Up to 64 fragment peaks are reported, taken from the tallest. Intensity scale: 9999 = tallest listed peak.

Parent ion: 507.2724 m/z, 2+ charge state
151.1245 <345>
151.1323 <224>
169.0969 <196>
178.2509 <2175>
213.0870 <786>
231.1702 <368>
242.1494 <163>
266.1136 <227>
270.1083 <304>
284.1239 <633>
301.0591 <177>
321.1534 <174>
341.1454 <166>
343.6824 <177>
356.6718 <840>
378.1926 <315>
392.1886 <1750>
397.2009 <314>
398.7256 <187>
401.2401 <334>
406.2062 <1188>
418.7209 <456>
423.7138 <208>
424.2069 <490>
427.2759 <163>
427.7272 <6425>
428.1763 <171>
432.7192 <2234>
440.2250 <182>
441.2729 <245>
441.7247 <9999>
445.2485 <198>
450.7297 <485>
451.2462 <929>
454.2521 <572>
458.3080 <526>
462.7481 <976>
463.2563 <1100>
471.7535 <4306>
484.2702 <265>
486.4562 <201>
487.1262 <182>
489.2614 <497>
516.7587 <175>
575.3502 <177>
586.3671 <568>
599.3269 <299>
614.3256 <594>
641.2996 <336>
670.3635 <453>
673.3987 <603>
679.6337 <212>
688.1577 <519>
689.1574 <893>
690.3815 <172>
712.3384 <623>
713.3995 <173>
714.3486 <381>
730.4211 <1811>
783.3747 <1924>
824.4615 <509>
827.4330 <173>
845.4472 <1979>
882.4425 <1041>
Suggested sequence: APDGSQRAVL
Conf.: confident, 99%
PTMs: none; Chemical formula: C42H72N14O15; Calculated mass: 1012.5302 Da; Error: +0.1 ppm; Explained intensity: 59%; Bond coverage: 9 of 9; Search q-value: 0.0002; Protein: DNA-directed RNA polymerase I subunit RPA49 (POLR1E, Q9GZS1); Protein's organism: Homo sapiens; Residues the ladder does not order: none
Matched peaks: 441.72: b9 2+, 471.75: y9 2+, 432.72: b9-H2O 2+, 845.45: y8, 783.37: b8, 730.42: y7, 392.19: b8 2+, 882.44: b9, 462.75: y9-H2O 2+, 356.67: b7 2+, 213.09: internal PD, 284.12: b3, 712.34: b7, 673.40: y6, 586.37: y5, 458.31: y4, 231.17: y2, 641.30: internal PDGSQR, 270.11: internal PDG, 266.11: b3-H2O, 169.10: b2, 713.40: y7-NH3, 827.43: y8-H2O, 428.18: b5, 341.15: b4

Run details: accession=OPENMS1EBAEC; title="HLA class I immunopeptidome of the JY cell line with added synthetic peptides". The sample derives from Homo sapiens. The workflow contained no protease digestion step. Fragmentation was done with CID.